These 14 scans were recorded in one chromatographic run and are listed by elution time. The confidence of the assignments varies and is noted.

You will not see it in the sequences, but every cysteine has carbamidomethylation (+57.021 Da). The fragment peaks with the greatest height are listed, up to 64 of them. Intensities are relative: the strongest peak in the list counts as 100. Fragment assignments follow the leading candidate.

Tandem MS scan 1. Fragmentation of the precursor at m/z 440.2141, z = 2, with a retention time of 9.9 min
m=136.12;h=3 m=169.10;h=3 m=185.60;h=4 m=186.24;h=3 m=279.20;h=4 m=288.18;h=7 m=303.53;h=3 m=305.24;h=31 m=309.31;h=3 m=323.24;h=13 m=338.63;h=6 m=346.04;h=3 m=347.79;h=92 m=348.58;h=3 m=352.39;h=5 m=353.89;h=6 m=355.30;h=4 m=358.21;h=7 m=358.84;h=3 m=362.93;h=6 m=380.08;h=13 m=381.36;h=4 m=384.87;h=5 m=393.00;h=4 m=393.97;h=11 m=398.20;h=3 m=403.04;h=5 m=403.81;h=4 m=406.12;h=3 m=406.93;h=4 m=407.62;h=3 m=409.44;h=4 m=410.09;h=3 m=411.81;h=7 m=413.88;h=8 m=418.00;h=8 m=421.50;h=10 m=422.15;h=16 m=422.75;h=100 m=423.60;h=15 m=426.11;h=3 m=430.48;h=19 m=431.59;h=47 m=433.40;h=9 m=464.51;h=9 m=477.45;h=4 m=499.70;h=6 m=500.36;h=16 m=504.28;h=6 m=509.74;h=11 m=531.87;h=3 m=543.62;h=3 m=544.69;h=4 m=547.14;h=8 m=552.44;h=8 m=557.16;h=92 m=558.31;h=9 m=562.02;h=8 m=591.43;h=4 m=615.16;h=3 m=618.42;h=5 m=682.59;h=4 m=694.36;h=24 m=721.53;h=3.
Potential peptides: no peptide assigned
Neutral mass: 878.414 Da

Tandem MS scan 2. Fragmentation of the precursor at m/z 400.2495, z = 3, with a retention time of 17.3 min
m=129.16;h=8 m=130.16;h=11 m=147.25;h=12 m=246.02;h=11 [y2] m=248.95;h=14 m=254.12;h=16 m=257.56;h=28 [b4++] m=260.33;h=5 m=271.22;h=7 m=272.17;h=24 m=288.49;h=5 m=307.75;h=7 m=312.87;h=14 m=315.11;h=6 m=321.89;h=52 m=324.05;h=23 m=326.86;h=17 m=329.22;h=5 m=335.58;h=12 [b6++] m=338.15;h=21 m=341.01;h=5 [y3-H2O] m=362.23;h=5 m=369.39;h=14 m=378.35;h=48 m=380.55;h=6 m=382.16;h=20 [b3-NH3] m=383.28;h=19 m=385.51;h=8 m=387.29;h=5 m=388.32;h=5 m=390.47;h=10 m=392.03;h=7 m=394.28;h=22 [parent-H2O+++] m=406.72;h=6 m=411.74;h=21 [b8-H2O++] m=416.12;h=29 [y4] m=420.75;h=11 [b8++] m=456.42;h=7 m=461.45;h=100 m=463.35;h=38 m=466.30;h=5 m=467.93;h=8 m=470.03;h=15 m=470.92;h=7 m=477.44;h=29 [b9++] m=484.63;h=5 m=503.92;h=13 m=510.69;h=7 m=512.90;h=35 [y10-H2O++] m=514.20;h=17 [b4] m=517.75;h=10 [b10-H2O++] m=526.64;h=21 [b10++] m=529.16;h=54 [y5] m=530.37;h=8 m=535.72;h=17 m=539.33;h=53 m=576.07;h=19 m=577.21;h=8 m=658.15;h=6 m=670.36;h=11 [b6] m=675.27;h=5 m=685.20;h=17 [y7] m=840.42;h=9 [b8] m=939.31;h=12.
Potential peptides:
1. RNKDGVIGIVK	secure
Bond coverage: 6 of 10 | Protein match: Large ribosomal subunit protein uL2 (rplB, A0A2T5IPC1) | Location: 69-79 | Neutral mass: 1197.727 Da

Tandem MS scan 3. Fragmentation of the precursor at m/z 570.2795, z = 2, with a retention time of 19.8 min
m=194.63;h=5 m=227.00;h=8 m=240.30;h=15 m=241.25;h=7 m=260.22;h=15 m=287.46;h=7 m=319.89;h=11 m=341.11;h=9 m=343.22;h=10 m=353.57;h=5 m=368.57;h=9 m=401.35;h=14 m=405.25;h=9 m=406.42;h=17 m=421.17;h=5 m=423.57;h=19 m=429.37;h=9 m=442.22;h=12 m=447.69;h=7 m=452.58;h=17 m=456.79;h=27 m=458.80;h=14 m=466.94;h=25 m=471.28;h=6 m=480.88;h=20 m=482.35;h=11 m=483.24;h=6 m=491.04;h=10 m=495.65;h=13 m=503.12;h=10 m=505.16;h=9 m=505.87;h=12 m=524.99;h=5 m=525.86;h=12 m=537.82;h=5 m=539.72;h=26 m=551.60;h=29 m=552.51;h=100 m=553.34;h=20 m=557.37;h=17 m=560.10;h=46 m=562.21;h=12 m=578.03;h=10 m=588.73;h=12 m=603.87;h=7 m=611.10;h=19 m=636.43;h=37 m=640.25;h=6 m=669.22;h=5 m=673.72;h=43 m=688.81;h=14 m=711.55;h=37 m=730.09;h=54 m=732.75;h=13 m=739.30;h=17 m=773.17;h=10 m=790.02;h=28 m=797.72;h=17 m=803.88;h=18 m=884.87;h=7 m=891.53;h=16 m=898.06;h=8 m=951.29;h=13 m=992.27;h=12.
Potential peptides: none found
Neutral mass: 1138.544 Da

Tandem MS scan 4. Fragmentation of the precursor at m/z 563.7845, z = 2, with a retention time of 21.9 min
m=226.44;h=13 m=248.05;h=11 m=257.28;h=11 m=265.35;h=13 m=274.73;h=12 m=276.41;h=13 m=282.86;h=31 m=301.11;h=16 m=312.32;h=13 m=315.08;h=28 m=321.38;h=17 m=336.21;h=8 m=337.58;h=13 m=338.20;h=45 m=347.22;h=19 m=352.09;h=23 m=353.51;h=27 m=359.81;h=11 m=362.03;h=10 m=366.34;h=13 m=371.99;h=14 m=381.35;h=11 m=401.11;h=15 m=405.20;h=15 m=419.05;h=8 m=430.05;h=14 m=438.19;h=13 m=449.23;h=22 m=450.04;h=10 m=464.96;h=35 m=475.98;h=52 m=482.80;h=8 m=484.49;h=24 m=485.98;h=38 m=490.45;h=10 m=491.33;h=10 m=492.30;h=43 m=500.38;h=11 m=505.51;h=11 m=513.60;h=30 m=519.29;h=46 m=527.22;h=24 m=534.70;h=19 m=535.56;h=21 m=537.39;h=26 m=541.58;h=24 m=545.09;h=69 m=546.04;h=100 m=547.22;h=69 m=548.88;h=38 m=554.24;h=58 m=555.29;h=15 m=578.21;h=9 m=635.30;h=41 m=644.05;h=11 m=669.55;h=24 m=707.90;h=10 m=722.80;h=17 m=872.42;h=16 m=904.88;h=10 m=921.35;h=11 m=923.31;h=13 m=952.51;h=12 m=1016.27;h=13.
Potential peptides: unassigned
Neutral mass: 1125.554 Da

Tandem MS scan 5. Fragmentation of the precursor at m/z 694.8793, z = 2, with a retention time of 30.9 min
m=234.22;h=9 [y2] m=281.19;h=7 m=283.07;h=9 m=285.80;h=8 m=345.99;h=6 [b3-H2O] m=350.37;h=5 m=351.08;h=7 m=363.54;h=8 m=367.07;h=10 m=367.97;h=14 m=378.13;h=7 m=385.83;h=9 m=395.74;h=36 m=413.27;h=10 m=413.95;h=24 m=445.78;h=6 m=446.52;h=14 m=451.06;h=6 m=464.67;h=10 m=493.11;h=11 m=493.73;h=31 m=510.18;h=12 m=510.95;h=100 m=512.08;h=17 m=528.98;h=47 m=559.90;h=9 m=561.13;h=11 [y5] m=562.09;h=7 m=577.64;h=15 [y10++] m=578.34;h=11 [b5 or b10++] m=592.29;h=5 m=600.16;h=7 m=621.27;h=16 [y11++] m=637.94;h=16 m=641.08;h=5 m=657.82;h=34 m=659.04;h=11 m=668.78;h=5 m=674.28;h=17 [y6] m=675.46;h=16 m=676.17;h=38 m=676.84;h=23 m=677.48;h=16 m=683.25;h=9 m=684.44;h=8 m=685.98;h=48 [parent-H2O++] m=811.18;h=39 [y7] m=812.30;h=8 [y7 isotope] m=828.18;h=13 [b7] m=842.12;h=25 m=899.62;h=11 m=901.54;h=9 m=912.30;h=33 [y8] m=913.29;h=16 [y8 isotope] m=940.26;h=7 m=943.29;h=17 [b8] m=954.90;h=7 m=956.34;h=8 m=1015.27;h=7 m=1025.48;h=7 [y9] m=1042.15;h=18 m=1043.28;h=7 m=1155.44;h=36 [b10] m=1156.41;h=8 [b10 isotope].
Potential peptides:
1. FSELTHLDVISK	secure
Bond coverage: 9 of 11 | Protein match: Uridylate kinase (pyrH, A0A2T5IKA7) | Location: 182-193 | Neutral mass: 1387.744 Da

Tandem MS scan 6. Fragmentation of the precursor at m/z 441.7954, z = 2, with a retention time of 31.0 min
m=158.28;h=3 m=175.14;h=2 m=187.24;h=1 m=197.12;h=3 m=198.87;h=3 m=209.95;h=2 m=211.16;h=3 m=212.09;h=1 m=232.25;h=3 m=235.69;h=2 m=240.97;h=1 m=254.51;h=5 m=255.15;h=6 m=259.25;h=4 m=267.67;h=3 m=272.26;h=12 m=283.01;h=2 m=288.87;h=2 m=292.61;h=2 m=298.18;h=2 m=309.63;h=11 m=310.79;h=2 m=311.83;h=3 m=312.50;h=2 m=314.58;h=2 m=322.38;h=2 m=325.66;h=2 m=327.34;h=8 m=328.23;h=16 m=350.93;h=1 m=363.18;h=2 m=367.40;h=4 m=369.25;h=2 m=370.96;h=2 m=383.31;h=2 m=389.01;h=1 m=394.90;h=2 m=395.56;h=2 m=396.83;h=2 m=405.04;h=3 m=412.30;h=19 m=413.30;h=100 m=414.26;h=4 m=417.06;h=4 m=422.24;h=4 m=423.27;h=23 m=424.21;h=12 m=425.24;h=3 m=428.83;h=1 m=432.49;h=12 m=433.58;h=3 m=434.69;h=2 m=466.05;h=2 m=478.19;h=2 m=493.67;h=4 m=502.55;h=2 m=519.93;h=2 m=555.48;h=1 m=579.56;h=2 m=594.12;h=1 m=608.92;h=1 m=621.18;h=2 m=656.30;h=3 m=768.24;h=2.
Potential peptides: no confident match
Neutral mass: 881.576 Da

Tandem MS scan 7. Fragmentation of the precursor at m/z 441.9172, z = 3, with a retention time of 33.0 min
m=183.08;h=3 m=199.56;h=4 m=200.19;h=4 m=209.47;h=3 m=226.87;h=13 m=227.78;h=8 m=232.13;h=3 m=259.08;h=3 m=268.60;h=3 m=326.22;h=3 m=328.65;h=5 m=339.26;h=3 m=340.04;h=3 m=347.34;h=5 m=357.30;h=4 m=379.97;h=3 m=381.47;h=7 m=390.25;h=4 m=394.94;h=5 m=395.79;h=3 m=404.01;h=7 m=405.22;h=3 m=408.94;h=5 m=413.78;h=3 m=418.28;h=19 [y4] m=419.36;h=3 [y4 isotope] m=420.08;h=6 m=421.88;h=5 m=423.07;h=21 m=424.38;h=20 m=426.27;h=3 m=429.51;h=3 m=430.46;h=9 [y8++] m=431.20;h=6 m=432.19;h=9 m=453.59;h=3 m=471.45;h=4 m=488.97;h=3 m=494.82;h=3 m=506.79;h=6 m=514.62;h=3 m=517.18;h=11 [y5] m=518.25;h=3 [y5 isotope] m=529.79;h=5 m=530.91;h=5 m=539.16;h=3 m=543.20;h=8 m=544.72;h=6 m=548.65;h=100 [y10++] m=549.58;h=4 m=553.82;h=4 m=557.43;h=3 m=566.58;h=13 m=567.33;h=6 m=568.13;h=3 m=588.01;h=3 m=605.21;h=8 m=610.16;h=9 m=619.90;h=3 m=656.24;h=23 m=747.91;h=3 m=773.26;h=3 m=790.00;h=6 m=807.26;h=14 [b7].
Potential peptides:
1. NLVHDDLVALSK	secure
Bond coverage: 4 of 11 | Protein match: Glycerol operon regulatory protein (C8U37_12139, A0A2T5ICQ7) | Location: 88-99 | Neutral mass: 1322.730 Da

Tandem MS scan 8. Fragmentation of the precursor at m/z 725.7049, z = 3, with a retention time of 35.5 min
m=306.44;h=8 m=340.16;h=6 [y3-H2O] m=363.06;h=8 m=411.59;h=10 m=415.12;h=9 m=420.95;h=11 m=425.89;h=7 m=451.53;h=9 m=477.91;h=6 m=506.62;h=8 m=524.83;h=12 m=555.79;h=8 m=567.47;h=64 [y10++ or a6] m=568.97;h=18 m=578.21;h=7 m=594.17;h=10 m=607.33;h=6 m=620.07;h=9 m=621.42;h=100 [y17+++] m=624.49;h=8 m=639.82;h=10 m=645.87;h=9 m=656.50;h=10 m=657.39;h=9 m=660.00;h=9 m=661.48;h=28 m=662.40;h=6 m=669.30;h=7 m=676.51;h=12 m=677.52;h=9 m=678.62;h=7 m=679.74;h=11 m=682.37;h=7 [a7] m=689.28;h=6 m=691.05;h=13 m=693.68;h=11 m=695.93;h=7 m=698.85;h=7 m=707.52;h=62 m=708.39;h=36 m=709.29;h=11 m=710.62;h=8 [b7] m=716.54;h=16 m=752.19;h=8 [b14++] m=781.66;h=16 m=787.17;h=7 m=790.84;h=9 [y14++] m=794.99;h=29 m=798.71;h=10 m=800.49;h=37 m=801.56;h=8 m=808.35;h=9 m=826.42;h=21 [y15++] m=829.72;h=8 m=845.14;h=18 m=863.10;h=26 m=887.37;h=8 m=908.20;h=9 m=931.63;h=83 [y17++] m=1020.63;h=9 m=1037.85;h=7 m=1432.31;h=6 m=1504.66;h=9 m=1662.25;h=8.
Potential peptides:
1. EAIPIADDTDVFSEVSKNPK	probable
Bond coverage: 5 of 19 | Protein match: Thymidine kinase (tdk, A0A2T5IN45) | Location: 58-77 | Neutral mass: 2174.093 Da

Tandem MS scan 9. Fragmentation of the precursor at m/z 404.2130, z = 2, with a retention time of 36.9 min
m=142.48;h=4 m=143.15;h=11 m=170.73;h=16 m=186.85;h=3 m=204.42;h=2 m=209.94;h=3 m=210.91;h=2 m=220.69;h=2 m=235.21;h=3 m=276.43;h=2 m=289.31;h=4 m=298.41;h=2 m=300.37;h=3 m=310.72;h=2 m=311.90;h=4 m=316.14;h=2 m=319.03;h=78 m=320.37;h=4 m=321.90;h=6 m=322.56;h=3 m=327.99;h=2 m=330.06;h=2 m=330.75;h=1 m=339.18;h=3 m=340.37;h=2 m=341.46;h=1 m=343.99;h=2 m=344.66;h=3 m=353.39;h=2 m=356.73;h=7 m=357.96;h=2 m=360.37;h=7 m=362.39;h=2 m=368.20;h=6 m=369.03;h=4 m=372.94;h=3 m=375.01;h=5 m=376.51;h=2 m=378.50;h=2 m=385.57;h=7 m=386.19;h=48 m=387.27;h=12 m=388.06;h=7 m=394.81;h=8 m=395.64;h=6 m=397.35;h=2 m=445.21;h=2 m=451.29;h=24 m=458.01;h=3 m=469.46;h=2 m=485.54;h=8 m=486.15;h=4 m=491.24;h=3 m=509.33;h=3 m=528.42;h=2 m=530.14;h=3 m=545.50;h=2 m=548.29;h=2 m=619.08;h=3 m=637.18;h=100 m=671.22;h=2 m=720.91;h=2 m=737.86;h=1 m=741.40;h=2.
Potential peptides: no peptide assigned
Neutral mass: 806.411 Da

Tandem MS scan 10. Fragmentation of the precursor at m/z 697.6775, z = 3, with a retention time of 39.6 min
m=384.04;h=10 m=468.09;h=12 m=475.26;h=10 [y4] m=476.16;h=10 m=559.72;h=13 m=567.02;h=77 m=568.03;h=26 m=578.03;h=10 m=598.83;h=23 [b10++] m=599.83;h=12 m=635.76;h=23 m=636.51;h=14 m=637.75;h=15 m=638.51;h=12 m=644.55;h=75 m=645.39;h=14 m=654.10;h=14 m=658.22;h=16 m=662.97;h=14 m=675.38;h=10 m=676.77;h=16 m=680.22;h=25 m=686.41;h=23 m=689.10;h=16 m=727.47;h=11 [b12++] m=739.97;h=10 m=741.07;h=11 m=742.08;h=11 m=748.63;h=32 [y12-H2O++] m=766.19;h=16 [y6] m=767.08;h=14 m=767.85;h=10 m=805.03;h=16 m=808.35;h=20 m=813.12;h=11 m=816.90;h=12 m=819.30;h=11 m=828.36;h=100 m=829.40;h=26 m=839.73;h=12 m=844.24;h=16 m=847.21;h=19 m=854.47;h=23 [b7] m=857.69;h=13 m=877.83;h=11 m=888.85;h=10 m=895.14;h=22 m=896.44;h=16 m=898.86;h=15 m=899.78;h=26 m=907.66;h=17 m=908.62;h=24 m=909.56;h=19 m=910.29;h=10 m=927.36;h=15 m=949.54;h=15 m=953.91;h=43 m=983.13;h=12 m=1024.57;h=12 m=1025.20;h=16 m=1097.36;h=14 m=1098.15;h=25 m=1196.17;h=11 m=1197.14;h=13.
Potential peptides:
1. YIAETYLENVEQYNSVR	secure
Bond coverage: 5 of 16 | Protein match: Purine nucleoside phosphorylase DeoD-type (deoD, A0A2T5IKW3) | Location: 27-43 | Neutral mass: 2090.011 Da

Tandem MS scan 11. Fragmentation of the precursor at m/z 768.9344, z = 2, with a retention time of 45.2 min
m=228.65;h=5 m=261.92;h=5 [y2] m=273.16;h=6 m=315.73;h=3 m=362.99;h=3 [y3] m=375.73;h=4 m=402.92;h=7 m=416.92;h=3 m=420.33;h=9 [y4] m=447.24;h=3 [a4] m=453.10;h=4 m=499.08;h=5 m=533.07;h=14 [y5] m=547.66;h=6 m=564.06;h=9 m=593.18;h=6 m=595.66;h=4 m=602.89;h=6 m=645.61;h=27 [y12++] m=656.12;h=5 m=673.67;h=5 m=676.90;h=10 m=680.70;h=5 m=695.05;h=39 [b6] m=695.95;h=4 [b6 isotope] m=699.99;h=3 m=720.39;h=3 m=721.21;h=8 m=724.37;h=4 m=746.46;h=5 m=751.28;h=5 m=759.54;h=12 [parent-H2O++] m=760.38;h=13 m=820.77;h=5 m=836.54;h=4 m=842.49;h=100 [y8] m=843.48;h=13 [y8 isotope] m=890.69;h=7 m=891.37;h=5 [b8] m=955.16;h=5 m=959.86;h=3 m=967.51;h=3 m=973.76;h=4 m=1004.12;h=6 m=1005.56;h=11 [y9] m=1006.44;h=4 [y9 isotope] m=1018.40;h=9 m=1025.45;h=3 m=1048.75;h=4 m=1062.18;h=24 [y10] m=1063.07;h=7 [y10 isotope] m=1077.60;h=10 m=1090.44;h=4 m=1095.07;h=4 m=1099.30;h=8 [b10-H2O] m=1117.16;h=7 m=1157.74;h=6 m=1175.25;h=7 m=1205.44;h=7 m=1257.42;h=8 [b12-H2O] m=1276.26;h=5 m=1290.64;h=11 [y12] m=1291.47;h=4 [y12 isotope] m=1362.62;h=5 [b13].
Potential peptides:
1. FVDLGYPVLLGTSR	secure
Bond coverage: 10 of 13 | Protein match: Dihydropteroate synthase (C8U37_10160, A0A2T5IQY0) | Location: 202-215 | Neutral mass: 1535.854 Da

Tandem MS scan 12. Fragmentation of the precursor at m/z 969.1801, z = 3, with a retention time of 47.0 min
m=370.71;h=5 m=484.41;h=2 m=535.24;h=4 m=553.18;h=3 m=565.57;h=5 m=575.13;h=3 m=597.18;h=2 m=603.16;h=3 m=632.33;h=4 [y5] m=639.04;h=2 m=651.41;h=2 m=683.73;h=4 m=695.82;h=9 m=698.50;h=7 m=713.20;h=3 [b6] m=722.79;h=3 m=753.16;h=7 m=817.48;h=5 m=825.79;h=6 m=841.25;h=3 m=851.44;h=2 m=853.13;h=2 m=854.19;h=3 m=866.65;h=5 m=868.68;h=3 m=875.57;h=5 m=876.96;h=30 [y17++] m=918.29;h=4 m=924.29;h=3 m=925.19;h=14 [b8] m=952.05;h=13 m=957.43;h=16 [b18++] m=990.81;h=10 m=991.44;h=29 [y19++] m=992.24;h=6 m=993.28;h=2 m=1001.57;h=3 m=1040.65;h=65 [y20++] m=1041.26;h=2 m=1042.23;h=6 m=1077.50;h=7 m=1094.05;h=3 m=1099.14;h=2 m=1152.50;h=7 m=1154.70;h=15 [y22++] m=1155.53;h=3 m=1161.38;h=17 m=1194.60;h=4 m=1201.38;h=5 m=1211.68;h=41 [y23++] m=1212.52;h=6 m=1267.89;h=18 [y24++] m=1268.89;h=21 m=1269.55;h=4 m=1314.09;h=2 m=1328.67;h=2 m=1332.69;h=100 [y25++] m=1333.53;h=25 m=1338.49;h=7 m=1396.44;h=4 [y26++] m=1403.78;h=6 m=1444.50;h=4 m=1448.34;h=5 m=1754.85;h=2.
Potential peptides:
1. LQEINDIVDIPLVLHGGSSTGDENLTR	secure
Bond coverage: 11 of 26 | Protein match: Fructose-bisphosphate aldolase class II/tagatose 1,6-diphosphate aldolase GatY/KbaY (C8U37_11144, A0A2T5IJH8) | Location: 193-219 | Neutral mass: 2904.518 Da

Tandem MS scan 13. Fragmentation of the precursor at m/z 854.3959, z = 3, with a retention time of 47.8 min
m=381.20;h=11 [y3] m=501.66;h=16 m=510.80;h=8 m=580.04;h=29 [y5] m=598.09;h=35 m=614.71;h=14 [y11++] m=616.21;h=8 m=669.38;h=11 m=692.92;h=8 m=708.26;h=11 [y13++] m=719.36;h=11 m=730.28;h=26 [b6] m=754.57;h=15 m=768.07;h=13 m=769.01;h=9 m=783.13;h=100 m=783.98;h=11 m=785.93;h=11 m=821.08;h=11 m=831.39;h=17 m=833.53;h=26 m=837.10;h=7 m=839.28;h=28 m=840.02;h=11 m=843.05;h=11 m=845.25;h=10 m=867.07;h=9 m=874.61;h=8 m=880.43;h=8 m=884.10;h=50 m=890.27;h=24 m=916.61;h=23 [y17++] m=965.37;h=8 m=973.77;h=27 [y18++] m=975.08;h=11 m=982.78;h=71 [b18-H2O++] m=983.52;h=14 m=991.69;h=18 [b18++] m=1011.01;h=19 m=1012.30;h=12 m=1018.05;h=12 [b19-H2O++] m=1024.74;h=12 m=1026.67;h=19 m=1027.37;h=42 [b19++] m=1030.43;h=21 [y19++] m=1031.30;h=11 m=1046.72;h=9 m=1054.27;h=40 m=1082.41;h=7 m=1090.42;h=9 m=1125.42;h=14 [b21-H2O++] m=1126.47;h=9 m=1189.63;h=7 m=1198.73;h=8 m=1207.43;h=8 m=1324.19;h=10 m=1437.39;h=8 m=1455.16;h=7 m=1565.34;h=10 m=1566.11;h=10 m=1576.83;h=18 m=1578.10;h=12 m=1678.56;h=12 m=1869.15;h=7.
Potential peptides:
1. IDSWLDPFGDSTGDAYQLAQSM[Oxidation]K	secure
Bond coverage: 8 of 22 | Protein match: Rod shape determining protein RodA (C8U37_1122, A0A2T5IIR6) | Location: 236-258 | Neutral mass: 2560.166 Da

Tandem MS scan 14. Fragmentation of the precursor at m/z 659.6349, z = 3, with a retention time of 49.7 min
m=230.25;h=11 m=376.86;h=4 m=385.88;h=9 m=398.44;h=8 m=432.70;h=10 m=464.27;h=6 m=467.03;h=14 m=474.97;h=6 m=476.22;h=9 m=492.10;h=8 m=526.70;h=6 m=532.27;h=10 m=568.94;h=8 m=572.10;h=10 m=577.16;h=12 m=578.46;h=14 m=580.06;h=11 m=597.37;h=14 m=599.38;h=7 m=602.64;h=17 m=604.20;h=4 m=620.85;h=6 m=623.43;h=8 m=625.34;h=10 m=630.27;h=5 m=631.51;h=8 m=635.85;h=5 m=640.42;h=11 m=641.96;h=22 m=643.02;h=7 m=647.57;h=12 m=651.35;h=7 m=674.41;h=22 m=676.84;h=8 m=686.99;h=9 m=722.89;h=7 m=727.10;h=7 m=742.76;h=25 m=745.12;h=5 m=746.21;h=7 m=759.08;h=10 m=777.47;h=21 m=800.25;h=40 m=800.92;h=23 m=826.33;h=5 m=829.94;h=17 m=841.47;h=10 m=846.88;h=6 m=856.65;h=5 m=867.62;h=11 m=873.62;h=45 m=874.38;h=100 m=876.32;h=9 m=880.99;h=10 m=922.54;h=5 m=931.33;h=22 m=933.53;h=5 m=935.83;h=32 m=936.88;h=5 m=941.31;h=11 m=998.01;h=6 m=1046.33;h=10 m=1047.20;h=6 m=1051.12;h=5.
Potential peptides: not identified
Neutral mass: 1975.883 Da

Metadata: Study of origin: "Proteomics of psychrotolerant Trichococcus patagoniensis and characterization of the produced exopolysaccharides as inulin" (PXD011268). The origin of the sample is Trichococcus patagoniensis. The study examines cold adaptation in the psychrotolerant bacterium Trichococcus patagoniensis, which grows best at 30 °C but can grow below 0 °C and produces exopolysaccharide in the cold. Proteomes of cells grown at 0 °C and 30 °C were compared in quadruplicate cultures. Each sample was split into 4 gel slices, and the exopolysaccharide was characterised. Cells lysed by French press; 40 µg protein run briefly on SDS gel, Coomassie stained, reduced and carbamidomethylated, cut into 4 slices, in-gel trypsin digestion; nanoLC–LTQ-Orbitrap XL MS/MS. Sample details: strain: DSM 18806T; material: cells; treatment: growth at 0 °C; extract: French press lysate, in-gel tryptic digest; fraction: gel slice d. Digestion: trypsin. Fragmentation | CID. Fragment m/z values are accurate only to about 0.5.